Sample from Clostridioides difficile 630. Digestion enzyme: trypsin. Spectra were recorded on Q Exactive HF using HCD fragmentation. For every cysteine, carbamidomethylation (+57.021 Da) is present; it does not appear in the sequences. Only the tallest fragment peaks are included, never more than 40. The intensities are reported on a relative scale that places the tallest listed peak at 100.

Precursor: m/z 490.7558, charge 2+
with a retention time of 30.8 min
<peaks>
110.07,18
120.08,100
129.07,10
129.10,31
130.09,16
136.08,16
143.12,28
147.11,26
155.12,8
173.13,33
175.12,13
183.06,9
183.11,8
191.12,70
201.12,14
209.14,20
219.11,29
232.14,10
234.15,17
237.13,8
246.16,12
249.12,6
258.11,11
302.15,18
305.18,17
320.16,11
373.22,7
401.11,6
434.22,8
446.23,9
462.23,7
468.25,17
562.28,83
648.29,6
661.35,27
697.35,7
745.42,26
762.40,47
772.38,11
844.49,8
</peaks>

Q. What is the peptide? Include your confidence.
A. AFTVGAEASK, 99%

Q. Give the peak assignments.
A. 120.08: F immonium, 129.07: internal GA, 129.10: y1-H2O, 130.09: y1-NH3, 147.11: y1, 173.13: internal TV-CO, 183.11: internal TV-H2O, 191.12: a2, 201.12: internal TV, 219.11: b2, 234.15: y2, 249.12: internal FT, 258.11: internal GAE, 302.15: b3-H2O, 305.18: y3, 320.16: b3, 434.22: y4, 446.23: y9-H2O 2+, 562.28: y6, 661.35: y7, 762.40: y8

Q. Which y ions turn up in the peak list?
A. y1, y2, y3, y4, y6, y7 and y8.